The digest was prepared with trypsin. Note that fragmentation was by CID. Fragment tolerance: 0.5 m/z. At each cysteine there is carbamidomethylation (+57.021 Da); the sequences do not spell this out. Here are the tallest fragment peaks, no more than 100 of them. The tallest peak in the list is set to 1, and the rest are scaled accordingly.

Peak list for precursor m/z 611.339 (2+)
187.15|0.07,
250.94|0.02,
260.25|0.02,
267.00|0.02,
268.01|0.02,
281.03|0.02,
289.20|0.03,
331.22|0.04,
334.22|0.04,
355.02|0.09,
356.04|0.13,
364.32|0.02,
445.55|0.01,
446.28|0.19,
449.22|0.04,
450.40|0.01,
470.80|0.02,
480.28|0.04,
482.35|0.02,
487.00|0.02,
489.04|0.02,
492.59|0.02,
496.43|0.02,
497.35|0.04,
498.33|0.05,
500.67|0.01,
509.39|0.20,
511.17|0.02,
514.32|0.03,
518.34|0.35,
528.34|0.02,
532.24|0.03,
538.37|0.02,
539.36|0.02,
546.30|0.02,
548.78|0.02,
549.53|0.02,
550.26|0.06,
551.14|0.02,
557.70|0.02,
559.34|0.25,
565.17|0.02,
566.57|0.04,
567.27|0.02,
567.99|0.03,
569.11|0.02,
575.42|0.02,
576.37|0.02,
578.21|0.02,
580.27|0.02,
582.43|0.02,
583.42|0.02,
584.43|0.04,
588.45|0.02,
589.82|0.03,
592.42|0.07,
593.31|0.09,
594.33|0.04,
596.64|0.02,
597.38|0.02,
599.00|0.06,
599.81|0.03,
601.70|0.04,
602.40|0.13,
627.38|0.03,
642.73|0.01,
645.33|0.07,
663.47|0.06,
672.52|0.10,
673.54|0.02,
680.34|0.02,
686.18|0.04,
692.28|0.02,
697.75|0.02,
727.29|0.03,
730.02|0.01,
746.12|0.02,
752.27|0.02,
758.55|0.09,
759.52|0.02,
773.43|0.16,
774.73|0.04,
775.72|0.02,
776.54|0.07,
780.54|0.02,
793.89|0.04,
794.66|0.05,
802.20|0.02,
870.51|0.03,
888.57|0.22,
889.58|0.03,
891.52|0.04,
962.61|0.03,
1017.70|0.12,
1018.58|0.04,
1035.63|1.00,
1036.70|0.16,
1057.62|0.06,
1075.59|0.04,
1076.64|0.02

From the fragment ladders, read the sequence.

The precursor appears at m/z 611.339 with charge 2+; its neutral mass is 1220.663 Da.

y ladder, read from the C-terminal end, beginning with water plus a proton (19.018):
y ion 331.22: +312.20 = a mass that would fit R + R
y ion 446.28: +115.06 = D
y ion 559.34: +113.06 = L/I
y ion 672.52: +113.18 = L/I
y ion 773.43: +100.91 = T
y ion 888.57: +115.14 = D
y ion 1035.63: +147.06 = F
Subtract the last y ion from the whole peptide (MH+): 186.04 = perhaps W, or A + D, or E + G, or S + V (order unknown)

From the N-terminus, the b series, with one proton (1.007) as its origin:
b ion 187.15: +186.14 = perhaps W, or A + D, or E + G, or S + V (order unknown)
b ion 334.22: +147.07 = F
b ion 449.22: +115.00 = D
b ion 550.26: +101.04 = T
b ion 663.47: +113.21 = L/I
b ion 776.54: +113.07 = L/I
b ion 891.52: +114.98 = D
b ion 962.61: +71.09 = A
b ion 1075.59: +112.98 = L/I
What remains between the final b ion and the whole peptide (MH+, less water)? 128.07 = K/Q

The steps fix [186.14 Da]FDTLLDAL(K/Q), where a mass stands for residues that they leave open. Each L may be isoleucine.

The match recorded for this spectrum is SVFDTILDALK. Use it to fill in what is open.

SV accounts for the 186.14 gap (calc. 186.100).
Its calculated mass is 1220.665 Da, and the precursor gives 1220.663.

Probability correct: 0.99
Explained peaks:
mz,ion
187.15,b2
331.22,y3
334.22,b3
446.28,y4
449.22,b4
450.40,b4 isotope
509.39,y9-H2O 2+
518.34,y9 2+
532.24,b5-H2O
550.26,b5
551.14,b5 isotope
559.34,y5
602.40,prec-H2O 2+
645.33,b6-H2O
663.47,b6
672.52,y6
673.54,y6 isotope
758.55,b7-H2O
759.52,b7-H2O isotope
773.43,y7
776.54,b7
870.51,y8-H2O
888.57,y8
889.58,y8 isotope
891.52,b8
962.61,b9
1017.70,y9-H2O
1035.63,y9
1036.70,y9 isotope
1057.62,b10-H2O
1075.59,b10
1076.64,b10 isotope